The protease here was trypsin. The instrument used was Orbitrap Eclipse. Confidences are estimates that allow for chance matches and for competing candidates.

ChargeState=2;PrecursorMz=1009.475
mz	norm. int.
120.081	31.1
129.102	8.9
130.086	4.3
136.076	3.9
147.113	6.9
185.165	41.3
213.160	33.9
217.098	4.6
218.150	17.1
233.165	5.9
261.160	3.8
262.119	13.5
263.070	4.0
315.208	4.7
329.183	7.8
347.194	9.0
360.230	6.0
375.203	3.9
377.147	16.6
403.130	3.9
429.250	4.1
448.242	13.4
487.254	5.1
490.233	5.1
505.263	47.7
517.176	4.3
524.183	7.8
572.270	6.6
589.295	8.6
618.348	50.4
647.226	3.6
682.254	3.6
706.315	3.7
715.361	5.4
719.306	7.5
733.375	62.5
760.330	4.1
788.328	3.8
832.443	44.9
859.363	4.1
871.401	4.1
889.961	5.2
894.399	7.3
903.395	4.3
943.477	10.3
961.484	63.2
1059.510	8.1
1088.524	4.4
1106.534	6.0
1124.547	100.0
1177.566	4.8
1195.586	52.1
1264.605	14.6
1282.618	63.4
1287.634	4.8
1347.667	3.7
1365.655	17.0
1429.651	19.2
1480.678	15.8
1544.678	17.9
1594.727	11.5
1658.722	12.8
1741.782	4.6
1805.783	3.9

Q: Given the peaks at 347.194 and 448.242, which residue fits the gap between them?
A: Measured gap 101.048 versus residue mass 101.048: a match to threonine (T).

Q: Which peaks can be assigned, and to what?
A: 147.113: y1 +K; 218.150: y2 +A; 347.194: y3 +E; 448.242: y4 +T; 505.263: y5 +G; 618.348: y6 +L; 733.375: y7 +D; 832.443: y8 +V; 961.484: y9 +E; 1124.547: y10 +Y; 1195.586: y11 +A; 1282.618: y12 +S; 1429.651: y13 +M(ox); 1544.678: y14 +D; 1658.722: y15 +N; 1805.783: y16 +F; 903.395: y16(2+); 213.160: b2 +VL; 360.230: b3 +F; 589.295: b5 +ND; 894.399: b8 +M(ox)SA; 129.102: y1-18; 130.086: y1-17; 329.183: y3-18; 487.254: y5-18; 715.361: y7-18; 943.477: y9-18; 1106.534: y10-18; 1177.566: y11-18; 1264.605: y12-18; 1365.655: y13-64; 1480.678: y14-64; 1594.727: y15-64; 871.401: y16-64(2+); 572.270: b5-17; 719.306: b6-17; 185.165: a2; 233.165: int LF-28; 261.160: int LF; 262.119: int FN; 263.070: int DM(ox); 375.203: int LFN; 377.147: int FND; 490.233: int LFND; 524.183: int FNDM(ox); 120.081: immonium F; 136.076: immonium Y

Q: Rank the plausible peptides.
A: VLFNDM(ox)SAYEVDLGTEAK
ID confidence: high